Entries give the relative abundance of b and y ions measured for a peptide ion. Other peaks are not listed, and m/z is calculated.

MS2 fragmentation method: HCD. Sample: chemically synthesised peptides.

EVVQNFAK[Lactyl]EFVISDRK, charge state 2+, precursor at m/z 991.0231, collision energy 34
  147.113  0.167 "y(1)"
  229.118  0.885 "b(2)"
  303.214  0.651 "y(2)"
  328.187  0.116 "b(3)"
  456.245  0.160 "b(4)"
  505.273  0.662 "y(4)"
  618.357  0.605 "y(5)"
  717.357  0.169 "b(6)"
  717.425  0.245 "y(6)"
  864.494  0.500 "y(7)"
  993.536  0.812 "y(8)"
  1193.652  0.847 "y(9)"
  1264.690  1.000 "y(10)"
  1411.758  0.552 "y(11)"
  1525.801  0.683 "y(12)"
  1653.859  0.411 "y(13)"

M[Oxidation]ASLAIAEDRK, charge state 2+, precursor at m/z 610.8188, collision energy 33
  147.113  0.031 "y(1)"
  306.112  0.706 "b(3)"
  366.206  0.005 "y(6)(2+)"
  419.196  0.833 "b(4)"
  490.233  0.585 "b(5)"
  547.283  0.590 "y(4)"
  603.317  0.104 "b(6)"
  618.321  0.964 "y(5)"
  674.354  0.031 "b(7)"
  731.405  1.000 "y(6)"
  802.442  0.881 "y(7)"
  915.526  0.158 "y(8)"

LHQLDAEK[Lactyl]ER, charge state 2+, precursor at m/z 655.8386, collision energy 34
  175.119  0.250 "y(1)"
  251.150  0.775 "b(2)"
  304.162  0.033 "y(2)"
  304.164  0.033 "b(5)(2+)"
  379.209  0.290 "b(3)"
  504.278  0.086 "y(3)"
  599.297  0.359 "y(9)(2+)"
  607.320  0.025 "b(5)"
  633.320  0.047 "y(4)"
  704.357  0.320 "y(5)"
  819.384  0.294 "y(6)"
  932.468  0.528 "y(7)"
  1060.527  1.000 "y(8)"
  1197.586  0.024 "y(9)"

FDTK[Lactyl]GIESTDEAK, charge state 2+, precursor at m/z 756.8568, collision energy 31
  147.113  0.443 "y(1)"
  218.150  0.104 "y(2)"
  263.103  0.324 "b(2)"
  347.193  0.094 "y(3)"
  364.150  0.136 "b(3)"
  432.211  0.017 "b(7)(2+)"
  462.219  0.180 "y(4)"
  475.227  0.014 "y(9)(2+)"
  526.251  0.051 "b(9)(2+)"
  563.267  0.074 "y(5)"
  564.266  0.065 "b(4)"
  575.285  0.160 "y(10)(2+)"
  621.288  0.051 "b(5)"
  625.809  0.026 "y(11)(2+)"
  650.299  0.250 "y(6)"
  683.804  0.095 "b(12)(2+)"
  779.342  0.410 "y(7)"
  863.415  0.051 "b(7)"
  892.426  0.245 "y(8)"
  949.447  1.000 "y(9)"
  950.447  0.364 "b(8)"
  1149.563  0.130 "y(10)"
  1250.611  0.097 "y(11)"
  1295.564  0.023 "b(11)"

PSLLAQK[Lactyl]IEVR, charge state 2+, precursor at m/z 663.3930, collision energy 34
  175.119  0.313 "y(1)"
  185.092  0.349 "b(2)"
  274.187  0.178 "y(2)"
  298.176  0.472 "b(3)"
  403.230  0.099 "y(3)"
  411.260  0.134 "b(4)"
  482.297  0.051 "b(5)"
  516.314  0.153 "y(4)"
  716.430  0.186 "y(5)"
  844.489  0.407 "y(6)"
  915.526  1.000 "y(7)"
  1028.610  0.564 "y(8)"
  1141.694  0.263 "y(9)"
  1228.726  0.387 "y(10)"

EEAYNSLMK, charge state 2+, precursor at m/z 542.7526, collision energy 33
  147.113  0.341 "y(1)"
  259.092  0.198 "b(2)"
  278.153  0.504 "y(2)"
  330.130  0.039 "b(3)"
  378.191  0.038 "y(6)(2+)"
  391.237  0.171 "y(3)"
  413.710  0.010 "y(7)(2+)"
  478.231  0.024 "y(8)(2+)"
  478.269  0.444 "y(4)"
  592.312  1.000 "y(5)"
  755.376  0.768 "y(6)"
  826.413  0.830 "y(7)"
  955.455  0.066 "y(8)"

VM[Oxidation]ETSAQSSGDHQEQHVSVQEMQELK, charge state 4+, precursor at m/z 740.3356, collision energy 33
  147.113  0.246 "y(1)"
  247.111  0.442 "b(2)"
  260.197  0.268 "y(2)"
  376.154  0.149 "b(3)"
  389.239  0.098 "y(3)"
  517.298  0.064 "y(4)"
  617.300  0.061 "y(15)(3+)"
  623.267  0.038 "b(17)(3+)"
  648.339  0.203 "y(5)"
  664.337  0.044 "y(11)(2+)"
  775.357  0.258 "y(20)(3+)"
  777.381  0.224 "y(6)"
  799.036  0.122 "y(21)(3+)"
  828.047  0.103 "y(22)(3+)"
  861.729  0.122 "y(23)(3+)"
  904.744  0.118 "y(24)(3+)"
  905.440  0.310 "y(7)"
  925.447  0.169 "y(15)(2+)"
  953.755  0.048 "y(25)(3+)"
  1004.508  0.187 "y(8)"
  1011.471  0.196 "y(17)(2+)"
  1054.987  0.204 "y(18)(2+)"
  1091.540  1.000 "y(9)"
  1098.503  0.497 "y(19)(2+)"
  1162.532  0.127 "y(20)(2+)"
  1190.609  0.204 "y(10)"
  1198.051  0.128 "y(21)(2+)"
  1241.567  0.103 "y(22)(2+)"
  1327.667  0.102 "y(11)"

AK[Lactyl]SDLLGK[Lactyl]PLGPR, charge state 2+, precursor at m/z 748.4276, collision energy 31
  175.119  0.148 "y(1)"
  272.160  0.701 "b(2)"
  329.193  0.139 "y(3)"
  359.193  0.128 "b(3)"
  442.277  0.029 "y(4)"
  455.279  0.008 "y(8)(2+)"
  474.219  0.147 "b(4)"
  539.330  0.626 "y(5)"
  587.304  0.090 "b(5)"
  700.388  0.055 "b(6)"
  739.446  0.145 "y(6)"
  757.409  0.021 "b(7)"
  796.468  1.000 "y(7)"
  909.552  0.479 "y(8)"
  957.525  0.014 "b(8)"
  1022.636  0.245 "y(9)"
  1137.663  0.140 "y(10)"
  1224.683  0.685 "b(11)"
  1224.695  0.685 "y(11)"

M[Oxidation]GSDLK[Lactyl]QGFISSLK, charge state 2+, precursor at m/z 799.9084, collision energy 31
  147.113  0.248 "y(1)"
  205.064  0.282 "b(2)"
  260.197  0.009 "y(2)"
  347.229  1.000 "y(3)"
  407.123  0.116 "b(4)"
  434.261  0.171 "y(4)"
  520.207  0.051 "b(5)"
  547.345  0.075 "y(5)"
  583.282  0.009 "b(10)(2+)"
  694.413  0.036 "y(6)"
  720.323  0.030 "b(6)"
  751.435  0.257 "y(7)"
  848.382  0.004 "b(7)"
  879.493  0.209 "y(8)"
  1079.609  0.166 "y(9)"
  1165.556  0.251 "b(10)"
  1307.721  0.030 "y(11)"
  1394.753  0.027 "y(12)"
  1451.774  0.008 "y(13)"
  1452.704  0.005 "b(13)"

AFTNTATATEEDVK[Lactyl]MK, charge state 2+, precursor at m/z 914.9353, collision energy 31
  147.113  0.215 "y(1)"
  219.113  0.802 "b(2)"
  278.153  0.347 "y(2)"
  320.160  0.271 "b(3)"
  434.203  0.035 "b(4)"
  478.269  1.000 "y(3)"
  526.252  0.041 "y(8)(2+)"
  535.251  0.183 "b(5)"
  577.338  0.590 "y(4)"
  606.288  0.052 "b(6)"
  612.295  0.031 "y(10)(2+)"
  692.365  0.477 "y(5)"
  698.337  0.047 "y(12)(2+)"
  755.359  0.071 "y(13)(2+)"
  776.362  0.089 "b(14)(2+)"
  778.373  0.016 "b(8)"
  821.407  0.276 "y(6)"
  950.450  0.236 "y(7)"
  1051.498  0.620 "y(8)"
  1122.535  0.842 "y(9)"
  1137.506  0.019 "b(11)"
  1223.582  0.852 "y(10)"
  1294.620  0.835 "y(11)"
  1351.601  0.024 "b(13)"
  1395.667  0.041 "y(12)"
  1509.710  0.045 "y(13)"
  1610.758  0.078 "y(14)"

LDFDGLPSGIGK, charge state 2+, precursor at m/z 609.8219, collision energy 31
  147.113  0.606 "y(1)"
  204.134  0.148 "y(2)"
  229.118  0.812 "b(2)"
  317.218  0.024 "y(3)"
  374.240  0.064 "y(4)"
  376.187  0.051 "b(3)"
  422.232  0.042 "y(9)(2+)"
  491.214  0.104 "b(4)"
  495.766  0.005 "y(10)(2+)"
  548.235  0.126 "b(5)"
  558.325  1.000 "y(6)"
  671.409  0.084 "y(7)"
  728.430  0.402 "y(8)"
  843.457  0.342 "y(9)"
  845.404  0.016 "b(8)"
  902.425  0.036 "b(9)"
  990.525  0.499 "y(10)"
  1105.552  0.126 "y(11)"

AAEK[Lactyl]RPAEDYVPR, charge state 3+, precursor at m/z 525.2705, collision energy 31
  136.589  0.002 "y(2)(2+)"
  143.081  0.500 "b(2)"
  175.119  0.134 "y(1)"
  186.124  0.019 "y(3)(2+)"
  272.124  0.022 "b(3)"
  272.172  0.240 "y(2)"
  325.169  0.009 "y(5)(2+)"
  363.201  0.084 "b(6)(2+)"
  371.240  0.148 "y(3)"
  398.719  0.012 "b(7)(2+)"
  425.209  0.017 "y(7)(2+)"
  472.240  0.036 "b(4)"
  473.735  0.036 "y(8)(2+)"
  520.754  0.008 "b(9)(2+)"
  534.303  0.353 "y(4)"
  551.786  0.181 "y(9)(2+)"
  628.341  0.020 "b(5)"
  649.330  0.185 "y(5)"
  651.844  0.567 "y(10)(2+)"
  716.365  1.000 "y(11)(2+)"
  751.884  0.315 "y(12)(2+)"
  778.373  0.091 "y(6)"
  796.431  0.005 "b(7)"
  849.410  0.010 "y(7)"
  925.474  0.011 "b(8)"
  946.463  0.091 "y(8)"
  1040.501  0.012 "b(9)"
  1203.564  0.008 "b(10)"

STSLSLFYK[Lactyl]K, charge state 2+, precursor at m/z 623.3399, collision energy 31
  147.113  0.537 "y(1)"
  189.087  0.183 "b(2)"
  276.119  0.247 "b(3)"
  347.229  0.743 "y(2)"
  389.203  0.212 "b(4)"
  429.242  0.271 "y(6)(2+)"
  476.235  0.041 "b(5)"
  510.292  0.596 "y(3)"
  657.361  0.658 "y(4)"
  736.388  0.033 "b(7)"
  770.445  0.304 "y(5)"
  857.477  1.000 "y(6)"
  970.561  0.048 "y(7)"
  1057.593  0.158 "y(8)"
  1158.641  0.018 "y(9)"

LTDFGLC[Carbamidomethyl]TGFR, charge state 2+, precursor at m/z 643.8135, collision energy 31
  175.119  0.940 "y(1)"
  215.139  0.579 "b(2)"
  322.187  0.097 "y(2)"
  330.166  0.346 "b(3)"
  379.209  0.139 "y(3)"
  480.257  0.349 "y(4)"
  534.256  0.050 "b(5)"
  640.287  0.335 "y(5)"
  753.371  0.208 "y(6)"
  807.371  0.019 "b(7)"
  810.393  1.000 "y(7)"
  908.418  0.009 "b(8)"
  957.461  0.412 "y(8)"
  1072.488  0.544 "y(9)"
  1173.536  0.034 "y(10)"